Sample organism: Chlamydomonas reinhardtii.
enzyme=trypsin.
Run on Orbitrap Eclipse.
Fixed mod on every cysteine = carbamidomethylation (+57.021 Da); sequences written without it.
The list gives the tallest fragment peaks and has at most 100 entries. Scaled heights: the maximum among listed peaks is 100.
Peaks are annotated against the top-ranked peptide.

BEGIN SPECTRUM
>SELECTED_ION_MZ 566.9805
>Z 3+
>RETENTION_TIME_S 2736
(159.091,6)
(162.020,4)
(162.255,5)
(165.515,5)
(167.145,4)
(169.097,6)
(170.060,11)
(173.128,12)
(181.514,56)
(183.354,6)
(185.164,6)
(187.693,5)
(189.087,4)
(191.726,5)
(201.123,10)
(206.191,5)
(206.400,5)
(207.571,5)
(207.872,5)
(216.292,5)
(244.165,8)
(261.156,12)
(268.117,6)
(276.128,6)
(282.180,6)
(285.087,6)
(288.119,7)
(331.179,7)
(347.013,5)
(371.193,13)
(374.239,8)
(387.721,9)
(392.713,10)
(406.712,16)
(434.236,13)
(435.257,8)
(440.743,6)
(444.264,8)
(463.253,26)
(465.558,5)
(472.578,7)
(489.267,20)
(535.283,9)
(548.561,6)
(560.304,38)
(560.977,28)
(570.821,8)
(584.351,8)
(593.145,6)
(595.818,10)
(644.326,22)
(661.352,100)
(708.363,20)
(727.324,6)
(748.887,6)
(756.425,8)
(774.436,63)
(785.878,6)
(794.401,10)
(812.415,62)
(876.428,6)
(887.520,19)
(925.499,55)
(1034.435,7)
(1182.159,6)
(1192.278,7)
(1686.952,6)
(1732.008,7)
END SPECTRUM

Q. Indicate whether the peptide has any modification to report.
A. No.

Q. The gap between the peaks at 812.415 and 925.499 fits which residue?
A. The gap equals 113.084 and corresponds to leucine or isoleucine (L/I), which has a residue mass of 113.084.

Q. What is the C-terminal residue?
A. Lysine (K).

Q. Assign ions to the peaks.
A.
261.156	y2
374.239	y3
489.267	y4
560.304	y5
661.352	y6
331.179	y6²⁺
774.436	y7
387.721	y7²⁺
887.520	y8
444.264	y8²⁺
201.123	b2
644.326	b6
371.193	b7²⁺
812.415	b8
406.712	b8²⁺
925.499	b9
463.253	b9²⁺
756.425	y7-H2O
435.257	y8-H2O²⁺
794.401	b8-H2O
173.128	a2
560.977	precursor-H2O³⁺
169.097	int PA
282.180	int PAL
288.119	int TAD

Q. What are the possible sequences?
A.
1) LSKADEPALLTADINK [confident]

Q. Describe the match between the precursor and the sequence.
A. The expected m/z is 566.9806, making the error -0.2 ppm.

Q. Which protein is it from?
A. Uncharacterized protein (CHLRE_16g677000v5, A0A2K3CVB0), residues 696 to 711.

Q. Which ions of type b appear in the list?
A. b2, b6, b7, b8 and b9.